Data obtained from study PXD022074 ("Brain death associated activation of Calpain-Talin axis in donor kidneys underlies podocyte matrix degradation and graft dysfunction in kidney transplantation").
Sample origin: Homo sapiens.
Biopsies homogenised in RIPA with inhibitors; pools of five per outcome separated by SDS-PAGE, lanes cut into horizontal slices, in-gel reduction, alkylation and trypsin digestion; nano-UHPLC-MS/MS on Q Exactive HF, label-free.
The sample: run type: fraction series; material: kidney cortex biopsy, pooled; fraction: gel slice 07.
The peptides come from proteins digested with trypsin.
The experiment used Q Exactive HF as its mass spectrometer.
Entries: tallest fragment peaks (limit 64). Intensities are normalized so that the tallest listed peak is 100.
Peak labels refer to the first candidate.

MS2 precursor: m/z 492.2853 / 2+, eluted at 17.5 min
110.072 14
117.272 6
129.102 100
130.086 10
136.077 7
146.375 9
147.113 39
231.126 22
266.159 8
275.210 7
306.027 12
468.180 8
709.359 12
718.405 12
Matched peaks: 147.113 (y1 +K), 275.210 (y2 +K), 718.405 (y6), 266.159 (b2 +KH), 709.359 (b6), 129.102 (y1-H2O), 130.086 (y1-NH3), 468.180 (int(HQSD)), 110.072 (Imm-H)
Peptide candidates:
- KHQSDLKK [0.90]
PTMs: none
Calculated monoisotopic mass: 982.5560 Da
Mass error: +0.1 ppm
Intensity explained: 79%
Cleavages seen: 3 of 7
Species: Homo sapiens
Precursor neutral mass: 982.556 Da
Residues the ladder does not order: K1-H2, Q3-L6